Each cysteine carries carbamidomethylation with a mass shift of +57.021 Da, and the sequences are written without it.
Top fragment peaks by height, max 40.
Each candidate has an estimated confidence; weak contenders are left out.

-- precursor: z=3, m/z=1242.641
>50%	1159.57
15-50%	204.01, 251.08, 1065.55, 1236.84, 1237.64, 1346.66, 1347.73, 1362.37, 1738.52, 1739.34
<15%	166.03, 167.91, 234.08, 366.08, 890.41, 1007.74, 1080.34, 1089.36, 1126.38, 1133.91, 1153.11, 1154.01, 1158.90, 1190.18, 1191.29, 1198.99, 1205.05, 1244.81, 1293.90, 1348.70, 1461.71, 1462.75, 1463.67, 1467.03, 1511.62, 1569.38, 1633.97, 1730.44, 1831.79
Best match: IHPLENGEIHISLINGRPSADDPSPELLEFTSAR at M+1
Match confidence: 0.45
Not ruled out: IHPLENGEIHISLIN(+0.98)GRPSADDPSPELLEFTSAR [0.10]
Deamidation and a 13C precursor both add about 1 Da.
Neutral mass: 3724.901 Da (M+1 peak)
Fragment ions under the best match: [(234.08, "b2-NH3"), (251.08, "b2"), (890.41, "b8"), (1007.74, "y28(3+)"), (1065.55, "y9"), (1080.34, "y20(2+)"), (1153.11, "y32-H2O(3+)"), (1158.90, "y32(3+)"), (1190.18, "b22(2+)"), (1205.05, "y33(3+)"), (1236.84, "y23(2+)"), (1346.66, "y12"), (1347.73, "y12 isotope"), (1461.71, "y13"), (1462.75, "y13 isotope"), (1511.62, "y28(2+)"), (1831.79, "y17")]

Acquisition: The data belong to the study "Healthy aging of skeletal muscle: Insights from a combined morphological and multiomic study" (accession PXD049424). In terms of species, the sample is from Homo sapiens. The sample: material: skeletal muscle biopsy; clinical group: healthy (no neuromuscular disorder); extract: whole tissue protein lysate, tryptic digest. The sample was digested using trypsin. Note that the data were acquired on Orbitrap Fusion Lumos with HCD fragmentation. Fragment masses are of low resolution, good to about 0.5 m/z.